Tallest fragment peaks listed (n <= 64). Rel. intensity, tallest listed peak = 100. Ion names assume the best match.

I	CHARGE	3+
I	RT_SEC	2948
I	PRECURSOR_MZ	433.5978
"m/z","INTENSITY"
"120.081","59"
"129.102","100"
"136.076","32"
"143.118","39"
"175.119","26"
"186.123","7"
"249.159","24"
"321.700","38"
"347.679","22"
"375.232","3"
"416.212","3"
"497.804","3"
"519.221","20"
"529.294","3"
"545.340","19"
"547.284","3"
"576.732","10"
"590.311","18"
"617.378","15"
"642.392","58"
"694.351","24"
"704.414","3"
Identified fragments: y1 = 175.119, y5 = 545.340, y6 = 642.392, y6^2 = 321.700, b4 = 416.212, b5 = 529.294, y9-18^2 = 497.804
Proposed peptide: TGKELKPGTVLR
P(correct): 0.30
Alternative assignments: TGKELKPGTVIR (0.30); TGKEIKPGTVLR (0.30)

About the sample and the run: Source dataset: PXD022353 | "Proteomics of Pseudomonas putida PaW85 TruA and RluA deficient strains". Organism: Pseudomonas putida KT2440. Cells grown in M9 glucose + casamino acids to mid-log (OD580 ~1.0); whole-cell proteome trypsin digested; label-free LC-MS/MS on Agilent 1200 nanoLC with LTQ Orbitrap XL; MaxQuant/Perseus quantification. Cleaved with trypsin. The mass spectrometer used for acquisition was LTQ Orbitrap XL.